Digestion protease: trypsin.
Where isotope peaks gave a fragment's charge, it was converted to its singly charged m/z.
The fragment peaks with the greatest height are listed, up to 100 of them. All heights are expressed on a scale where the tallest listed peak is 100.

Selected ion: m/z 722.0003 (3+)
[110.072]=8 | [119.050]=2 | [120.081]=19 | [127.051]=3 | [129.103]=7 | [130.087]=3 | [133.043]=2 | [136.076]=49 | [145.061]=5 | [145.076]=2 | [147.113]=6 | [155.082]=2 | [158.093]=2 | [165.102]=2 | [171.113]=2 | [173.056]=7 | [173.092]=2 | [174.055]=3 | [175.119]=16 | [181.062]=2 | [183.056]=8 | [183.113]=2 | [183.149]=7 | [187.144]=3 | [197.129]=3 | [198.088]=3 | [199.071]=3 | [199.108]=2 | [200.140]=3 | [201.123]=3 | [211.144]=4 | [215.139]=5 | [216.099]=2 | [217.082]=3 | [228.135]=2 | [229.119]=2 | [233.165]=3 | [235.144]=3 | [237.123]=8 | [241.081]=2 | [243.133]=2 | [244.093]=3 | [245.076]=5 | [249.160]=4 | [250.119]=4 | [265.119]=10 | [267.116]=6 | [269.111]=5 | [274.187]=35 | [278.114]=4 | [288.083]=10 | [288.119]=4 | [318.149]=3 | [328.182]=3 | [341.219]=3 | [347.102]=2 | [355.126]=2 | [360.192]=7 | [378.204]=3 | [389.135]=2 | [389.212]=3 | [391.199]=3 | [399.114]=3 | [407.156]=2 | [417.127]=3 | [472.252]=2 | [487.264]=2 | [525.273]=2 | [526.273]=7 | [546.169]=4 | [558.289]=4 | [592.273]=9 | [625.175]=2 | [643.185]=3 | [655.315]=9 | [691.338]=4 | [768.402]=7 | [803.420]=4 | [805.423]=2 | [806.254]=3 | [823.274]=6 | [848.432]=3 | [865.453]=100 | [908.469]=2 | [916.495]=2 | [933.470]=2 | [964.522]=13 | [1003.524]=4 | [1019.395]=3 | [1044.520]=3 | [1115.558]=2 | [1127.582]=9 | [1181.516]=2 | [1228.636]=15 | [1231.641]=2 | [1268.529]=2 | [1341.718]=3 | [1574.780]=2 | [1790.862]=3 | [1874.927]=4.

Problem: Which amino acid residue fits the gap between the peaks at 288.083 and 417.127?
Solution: Observed difference: 129.044. Matching residue: glutamate (E). Residue mass: 129.043.

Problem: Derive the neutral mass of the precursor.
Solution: First m/z − 1.00728, then × 3: 2162.979 Da.

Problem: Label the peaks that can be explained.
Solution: 175.119 = y1 +R; 274.187 = y2 +V; 389.212 = y3 +D; 526.273 = y4 +H; 655.315 = y5 +E; 768.402 = y6 +L; 865.453 = y7 +P; 964.522 = y8 +V; 1127.582 = y9 +Y; 1228.636 = y10 +T; 1341.718 = y11 +I; 173.056 = b2 +N[Deamidated]G; 288.083 = b3 +D; 417.127 = b4 +E; 546.169 = b5 +E; 823.274 = b7 +NY; 158.093 = y1-NH3; 848.432 = y7-NH3; 399.114 = b4-H2O; 643.185 = b6-NH3; 806.254 = b7-NH3; 1019.395 = b9-H2O; 145.061 = a2; 183.149 = int. PL-CO; 187.144 = int. IT-CO; 197.129 = int. VP; 211.144 = int. PL; 215.139 = int. IT; 216.099 = int. EN-CO; 217.082 = int. DE-CO; 237.123 = int. TY-CO; 243.133 = int. LE; 244.093 = int. EN; 245.076 = int. DE; 250.119 = int. NY-CO; 265.119 = int. TY; 278.114 = int. NY; 360.192 = int. YVP; 378.204 = int. YIT; 391.199 = int. NYI; 407.156 = int. ENY; 592.273 = int. PLEHD; 691.338 = int. PLEHDV; 110.072 = imm. H; 136.076 = imm. Y

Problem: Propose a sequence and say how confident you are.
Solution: N[Deamidated]GDEENYITYVPLEHDVR
Estimated confidence: 0.95

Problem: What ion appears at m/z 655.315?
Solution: m/z 655.315 is assigned as y5, that is, the last 5 residues (EHDVR), charge 1+.

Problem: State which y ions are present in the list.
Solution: y1, y2, y3, y4, y5, y6, y7, y8, y9, y10 and y11.